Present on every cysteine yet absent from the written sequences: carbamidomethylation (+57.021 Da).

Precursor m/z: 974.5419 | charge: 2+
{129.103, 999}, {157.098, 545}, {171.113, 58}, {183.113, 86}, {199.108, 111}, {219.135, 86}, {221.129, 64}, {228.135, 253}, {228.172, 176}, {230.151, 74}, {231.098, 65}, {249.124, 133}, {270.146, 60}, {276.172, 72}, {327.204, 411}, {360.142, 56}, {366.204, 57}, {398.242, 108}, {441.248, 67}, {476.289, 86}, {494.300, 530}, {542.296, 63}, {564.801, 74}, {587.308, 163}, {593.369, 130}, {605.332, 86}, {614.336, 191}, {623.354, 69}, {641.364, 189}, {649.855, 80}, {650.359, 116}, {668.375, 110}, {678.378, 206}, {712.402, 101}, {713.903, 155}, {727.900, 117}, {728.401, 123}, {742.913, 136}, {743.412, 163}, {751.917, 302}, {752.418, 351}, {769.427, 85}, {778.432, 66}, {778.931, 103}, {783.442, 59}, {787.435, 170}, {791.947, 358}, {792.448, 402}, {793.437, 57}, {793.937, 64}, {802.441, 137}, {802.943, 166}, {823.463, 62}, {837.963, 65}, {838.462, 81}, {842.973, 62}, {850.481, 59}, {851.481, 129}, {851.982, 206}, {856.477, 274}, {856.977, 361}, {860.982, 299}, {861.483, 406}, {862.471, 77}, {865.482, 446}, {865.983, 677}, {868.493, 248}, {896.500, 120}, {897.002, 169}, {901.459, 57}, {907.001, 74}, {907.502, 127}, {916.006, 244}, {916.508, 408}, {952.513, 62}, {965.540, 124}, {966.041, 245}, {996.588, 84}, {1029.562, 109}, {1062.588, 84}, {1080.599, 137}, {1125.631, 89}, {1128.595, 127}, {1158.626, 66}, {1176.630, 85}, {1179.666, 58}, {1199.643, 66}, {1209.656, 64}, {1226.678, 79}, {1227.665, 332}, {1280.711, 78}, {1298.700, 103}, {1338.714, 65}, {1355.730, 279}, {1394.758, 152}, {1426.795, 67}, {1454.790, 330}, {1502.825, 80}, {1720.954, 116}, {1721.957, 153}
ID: GVAPTKNTVKETEVKFTV
Match confidence: 0.99
Modifications: none | Chemical formula: C87H146N22O28 | Precursor error: +0.8 ppm | Cleavages seen: 14 of 17 | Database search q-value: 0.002 | Protein: Microbial anti-inflammatory molecule (FAEPRAA2165_01342, C7H4X2) | Location: 118-135 | Neutral mass: 1947.069 Da | Order not fixed by the main ion series: G1-V2, P4-K6
Fragment matches:
a2: 129.103
b2: 157.098
int(VA): 171.113
int(PT): 199.108
y2: 219.135
int(FT-CO): 221.129
b3: 228.135
int(VK): 228.172
int(TK): 230.151
int(ET): 231.098
int(FT): 249.124
int(APT): 270.146
int(KF): 276.172
int(PTK): 327.204
int(ETE): 360.142
y3: 366.204
int(APTK): 398.242
int(PTKN): 441.248
y4-H2O: 476.289
y4: 494.300
int(PTKNT): 542.296
y5: 593.369
b12-NH3^2: 605.332
int(PTKNTV): 641.364
b7-H2O: 650.359
b7: 668.375
b14^2: 727.900
b14^2 iso1: 728.401
b8: 769.427
b15^2: 791.947
b15^2 iso1: 792.448
y7: 823.463
b9-H2O: 850.481
y15-H2O^2: 851.982
b16-H2O^2: 856.477
b16-H2O^2 iso1: 856.977
y15^2: 860.982
y15^2 iso1: 861.483
b16^2: 865.482
b16^2 iso1: 865.983
b9: 868.493
y16^2: 896.500
y16^2 iso1: 897.002
b17-H2O^2: 907.001
b17-H2O^2 iso1: 907.502
b17^2: 916.006
b17^2 iso1: 916.508
parent-H2O^2: 965.540
parent-NH3^2: 966.041
b10: 996.588
y9-H2O: 1062.588
y9: 1080.599
b11: 1125.631
y10: 1179.666
b12-NH3: 1209.656
b12: 1226.678
y11: 1280.711
b13: 1355.730
y12: 1394.758
a14: 1426.795
b14: 1454.790
y15: 1720.954
y15 iso1: 1721.957

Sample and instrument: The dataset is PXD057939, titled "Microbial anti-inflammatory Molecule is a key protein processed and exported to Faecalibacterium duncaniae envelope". Sample species: Faecalibacterium duncaniae. Sample conditions: strain: A2-165; medium: BHIS-GAC (brain heart infusion, yeast extract, glucose, acetate, cysteine); material: culture supernatant; extract: Oasis HLB solid-phase extraction, 10 kDa filtrate (peptides); time: 25 h (late stationary phase). There was no protease digestion in this experiment. Precursors were fragmented using HCD; instrument: Orbitrap Fusion Lumos.